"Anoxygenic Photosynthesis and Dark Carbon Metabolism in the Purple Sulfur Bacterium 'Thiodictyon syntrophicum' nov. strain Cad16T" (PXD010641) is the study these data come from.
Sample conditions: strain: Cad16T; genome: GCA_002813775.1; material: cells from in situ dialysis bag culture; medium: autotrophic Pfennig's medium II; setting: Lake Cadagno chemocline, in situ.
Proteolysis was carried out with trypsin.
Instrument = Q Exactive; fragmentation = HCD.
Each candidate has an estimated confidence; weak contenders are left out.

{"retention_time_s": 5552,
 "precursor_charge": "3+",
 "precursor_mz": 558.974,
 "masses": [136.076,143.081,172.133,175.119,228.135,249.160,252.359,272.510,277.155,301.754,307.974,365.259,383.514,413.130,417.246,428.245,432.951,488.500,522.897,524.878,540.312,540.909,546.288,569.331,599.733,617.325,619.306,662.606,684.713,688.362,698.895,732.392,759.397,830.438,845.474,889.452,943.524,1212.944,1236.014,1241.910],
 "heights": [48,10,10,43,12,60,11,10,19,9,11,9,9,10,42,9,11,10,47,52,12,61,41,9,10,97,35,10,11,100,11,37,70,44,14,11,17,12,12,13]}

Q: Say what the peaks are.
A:
136.076,Imm-Y
143.081,internal-AA
175.119,y1
228.135,internal-AGV
249.160,a2
277.155,b2
417.246,y3
546.288,y4
617.325,y5
688.362,y6
732.392,b7
759.397,y7
830.438,y8
845.474,b8
943.524,y9

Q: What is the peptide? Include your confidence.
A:
  YLIDAGVLAAAAEIER | 0.99

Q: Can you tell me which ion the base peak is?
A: Identity of m/z 688.362: y6 - the last 6 residues (AAEIER), charge 1+.

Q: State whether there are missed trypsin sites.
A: Zero missed sites.

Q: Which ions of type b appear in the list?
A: b2, b7 and b8.

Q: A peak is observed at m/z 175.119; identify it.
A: m/z 175.119 = y1; the last residue (R), charge 1+.